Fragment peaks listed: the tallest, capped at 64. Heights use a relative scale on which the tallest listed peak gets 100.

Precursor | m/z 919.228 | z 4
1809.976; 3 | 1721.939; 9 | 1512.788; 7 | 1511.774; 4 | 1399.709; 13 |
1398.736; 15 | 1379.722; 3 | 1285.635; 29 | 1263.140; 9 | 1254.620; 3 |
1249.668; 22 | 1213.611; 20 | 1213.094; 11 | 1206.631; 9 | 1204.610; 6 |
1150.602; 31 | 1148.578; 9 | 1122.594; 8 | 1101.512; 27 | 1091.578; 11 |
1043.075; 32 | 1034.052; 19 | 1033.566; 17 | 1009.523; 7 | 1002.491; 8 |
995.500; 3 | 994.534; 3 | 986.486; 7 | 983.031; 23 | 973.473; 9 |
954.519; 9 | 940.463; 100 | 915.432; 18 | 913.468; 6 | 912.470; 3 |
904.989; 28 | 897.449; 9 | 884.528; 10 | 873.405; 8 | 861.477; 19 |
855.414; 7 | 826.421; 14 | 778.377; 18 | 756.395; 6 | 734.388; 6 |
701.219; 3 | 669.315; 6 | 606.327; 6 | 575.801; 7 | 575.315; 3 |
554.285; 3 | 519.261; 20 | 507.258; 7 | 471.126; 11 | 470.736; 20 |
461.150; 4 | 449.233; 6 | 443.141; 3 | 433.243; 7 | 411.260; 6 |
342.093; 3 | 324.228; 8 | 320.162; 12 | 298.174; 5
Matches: {"(+43.01)-YLLQHGANPLVEDDTGVSPLLIAIWHGDVTC(+57.02)VK": "85%"}
Mods: carbamylation on the N-terminus and carbamidomethylation on C31
Chemical formula: C165H257N43O50S
Calculated monoisotopic mass: 3672.8610 Da
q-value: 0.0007
Protein match: Myotrophin (NEMVEDRAFT_v1g236771, A7RZ60)
What each peak is: 507.26 is y4; 606.33 is y5; 778.38 is y7; 915.43 is y8; 1101.51 is y9; 1285.64 is y11; 1398.74 is y12; 756.40 is y13++; 1721.94 is y15; 861.48 is y15++; 904.99 is y16++; 954.52 is y17++; 983.03 is y18++; 1033.57 is y19++; 1148.58 is y21++; 1213.09 is y22++; 320.16 is b2; 433.24 is b3; 826.42 is b7; 940.46 is b8; 470.74 is b8++; 519.26 is b9++; 1150.60 is b10; 575.80 is b10++; 1249.67 is b11; 855.41 is b15++; 1204.61 is y22-NH3++; 912.47 is a8; 298.17 is int. SPL; 324.23 is int. PLL; 411.26 is int. SPLL; 461.15 is int. EDDT; 554.29 is int. PLVED

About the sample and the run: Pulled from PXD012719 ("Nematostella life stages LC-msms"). The biological material was derived from Nematostella vectensis. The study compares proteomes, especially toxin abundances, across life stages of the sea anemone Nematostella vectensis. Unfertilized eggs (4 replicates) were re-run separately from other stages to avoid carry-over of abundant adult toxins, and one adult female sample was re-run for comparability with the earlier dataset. The digesting enzyme was trypsin. Spectra were recorded on Q Exactive using HCD fragmentation.